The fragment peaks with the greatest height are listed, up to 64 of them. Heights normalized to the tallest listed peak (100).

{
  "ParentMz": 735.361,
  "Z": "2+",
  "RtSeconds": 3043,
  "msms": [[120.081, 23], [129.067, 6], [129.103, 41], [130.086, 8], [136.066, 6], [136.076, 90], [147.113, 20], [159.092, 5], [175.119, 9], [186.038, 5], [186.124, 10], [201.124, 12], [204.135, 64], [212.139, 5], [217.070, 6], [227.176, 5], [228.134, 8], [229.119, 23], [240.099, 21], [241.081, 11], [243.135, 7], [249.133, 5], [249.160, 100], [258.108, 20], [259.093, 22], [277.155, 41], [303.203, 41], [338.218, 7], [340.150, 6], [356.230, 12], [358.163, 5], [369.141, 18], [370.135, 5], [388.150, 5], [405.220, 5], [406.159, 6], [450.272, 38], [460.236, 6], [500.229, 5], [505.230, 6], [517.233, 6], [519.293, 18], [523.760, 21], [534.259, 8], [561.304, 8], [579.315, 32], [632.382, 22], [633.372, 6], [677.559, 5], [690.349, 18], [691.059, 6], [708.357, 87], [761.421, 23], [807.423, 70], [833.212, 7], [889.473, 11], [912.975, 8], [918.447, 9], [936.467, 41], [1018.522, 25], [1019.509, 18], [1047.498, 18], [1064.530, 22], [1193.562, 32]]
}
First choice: YLEQEVEEFVGK (prob. 0.99)
Modified residues: none; Molecular formula: C67H100N14O23; Calculated mass: 1468.7086 Da; Share of listed intensity explained: 78%; Organism: Homo sapiens; Neutral mass: 1468.707 Da
Peaks accounted for: [(120.081, "imm F"), (129.103, "y1-H2O"), (130.086, "y1-NH3"), (136.076, "imm Y"), (147.113, "y1"), (186.124, "y2-H2O"), (201.124, "EV-CO internal"), (204.135, "y2"), (229.119, "EV internal"), (240.099, "EQ-H2O internal"), (241.081, "EE-H2O internal"), (243.135, "LE internal"), (249.160, "a2"), (258.108, "EQ internal"), (259.093, "EE internal"), (277.155, "b2"), (303.203, "y3"), (340.150, "EVE-H2O internal"), (358.163, "EVE internal"), (388.150, "EEF-H2O internal"), (406.159, "EEF internal"), (450.272, "y4"), (505.230, "VEEF internal"), (517.233, "b4-NH3"), (523.760, "y9-H2O^2"), (534.259, "b4"), (561.304, "y5-H2O"), (579.315, "y5"), (690.349, "y6-H2O"), (708.357, "y6"), (807.423, "y7"), (936.467, "y8"), (1047.498, "y9-NH3"), (1064.530, "y9"), (1193.562, "y10")]

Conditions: Sample source (organism): Homo sapiens. Fragmentation = HCD.